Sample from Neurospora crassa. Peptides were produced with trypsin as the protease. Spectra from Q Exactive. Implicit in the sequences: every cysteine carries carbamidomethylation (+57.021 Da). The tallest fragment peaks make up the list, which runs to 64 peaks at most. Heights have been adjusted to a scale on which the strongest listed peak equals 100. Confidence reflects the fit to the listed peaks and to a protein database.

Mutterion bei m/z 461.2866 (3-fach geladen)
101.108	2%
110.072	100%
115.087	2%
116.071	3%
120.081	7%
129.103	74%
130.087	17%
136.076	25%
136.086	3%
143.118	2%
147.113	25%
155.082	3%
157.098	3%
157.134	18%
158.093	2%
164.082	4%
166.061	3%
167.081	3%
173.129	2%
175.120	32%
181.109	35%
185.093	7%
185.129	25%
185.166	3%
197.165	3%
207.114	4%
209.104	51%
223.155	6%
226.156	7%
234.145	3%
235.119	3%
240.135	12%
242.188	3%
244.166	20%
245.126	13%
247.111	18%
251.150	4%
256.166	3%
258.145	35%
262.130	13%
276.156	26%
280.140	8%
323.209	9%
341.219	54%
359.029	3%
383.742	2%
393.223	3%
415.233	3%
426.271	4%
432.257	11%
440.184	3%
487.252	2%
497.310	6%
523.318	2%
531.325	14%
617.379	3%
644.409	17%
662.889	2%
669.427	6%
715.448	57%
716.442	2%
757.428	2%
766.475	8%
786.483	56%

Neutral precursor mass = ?
1380.838 Da, obtained as 3 × (m/z − 1.00728).

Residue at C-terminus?
K, that is, lysine.

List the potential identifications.
KLTATTPSLKPPK
Probability correct: 0.99

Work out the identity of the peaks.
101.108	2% a1
110.072	100% ?
115.087	2% ?
116.071	3% ?
120.081	7% ?
129.103	74% y1-H2O
130.087	17% y1-NH3
136.076	25% ?
136.086	3% ?
143.118	2% ?
147.113	25% y1
155.082	3% ?
157.098	3% ?
157.134	18% ?
158.093	2% ?
164.082	4% ?
166.061	3% ?
167.081	3% ?
173.129	2% ?
175.120	32% ?
181.109	35% ?
185.093	7% ?
185.129	25% ?
185.166	3% ?
197.165	3% ?
207.114	4% ?
209.104	51% ?
223.155	6% ?
226.156	7% y2-H2O
234.145	3% ?
235.119	3% ?
240.135	12% ?
242.188	3% b2
244.166	20% y2
245.126	13% ?
247.111	18% ?
251.150	4% ?
256.166	3% ?
258.145	35% ?
262.130	13% ?
276.156	26% ?
280.140	8% ?
323.209	9% y3-H2O
341.219	54% y3
359.029	3% ?
383.742	2% y7++
393.223	3% ?
415.233	3% ?
426.271	4% ?
432.257	11% ?
440.184	3% ?
487.252	2% ?
497.310	6% b5-H2O
523.318	2% ?
531.325	14% ?
617.379	3% ?
644.409	17% ?
662.889	2% ?
669.427	6% y6
715.448	57% ?
716.442	2% ?
757.428	2% ?
766.475	8% y7
786.483	56% ?

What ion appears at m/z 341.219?
Assignment for m/z 341.219: y3, i.e. the last 3 residues (PPK), charge 1+.

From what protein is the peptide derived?
Coatomer subunit gamma (NCU01992, Q7SFN9), residues 617 to 629.

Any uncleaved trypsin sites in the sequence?
1 altogether: after K1.

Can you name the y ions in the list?
y1, y2, y3, y6 and y7.